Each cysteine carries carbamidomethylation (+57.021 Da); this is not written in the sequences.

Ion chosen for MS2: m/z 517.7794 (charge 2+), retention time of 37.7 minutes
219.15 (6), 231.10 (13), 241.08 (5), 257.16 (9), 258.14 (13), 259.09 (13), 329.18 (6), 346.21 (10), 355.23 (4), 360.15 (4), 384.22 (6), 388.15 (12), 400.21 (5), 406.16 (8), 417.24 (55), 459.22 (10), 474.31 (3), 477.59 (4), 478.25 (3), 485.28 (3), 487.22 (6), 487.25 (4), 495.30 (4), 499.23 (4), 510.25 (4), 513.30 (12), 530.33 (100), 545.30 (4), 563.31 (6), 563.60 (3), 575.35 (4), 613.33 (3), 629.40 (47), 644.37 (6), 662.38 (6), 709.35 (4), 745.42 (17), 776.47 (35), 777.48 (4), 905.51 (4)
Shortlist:
  EEFVLAAQK | 0.99
PTMs: none
Formula: C47H75N11O15
Error: -0.2 ppm
Share of listed intensity explained: 77%
Bonds covered: 6 of 8
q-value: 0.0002
Protein: Electrogenic aspartate/glutamate antiporter SLC25A13, mitochondrial (SLC25A13, Q9UJS0)
Organism: Homo sapiens
Observed mass: 1033.544 Da
Order not shown by the fragments: A7-K9
Peak labels: 231.10 = a2; 241.08 = b2-H2O; 257.16 = y2-H2O; 258.14 = y2-NH3; 259.09 = b2; 329.18 = y3-NH3; 346.21 = y3; 355.23 = internal VLAA; 384.22 = internal LAAQ; 388.15 = b3-H2O; 400.21 = y4-NH3; 406.16 = b3; 417.24 = y4; 487.22 = b4-H2O; 513.30 = y5-NH3; 530.33 = y5; 629.40 = y6; 776.47 = y7; 905.51 = y8

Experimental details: The sample was taken from Homo sapiens. Sample details: strain: FreeStyle 293-F; material: cells; treatment: biotinylated GCGR agonist; dose: 1 µM; time: 10 min. The enzyme used for digestion was trypsin.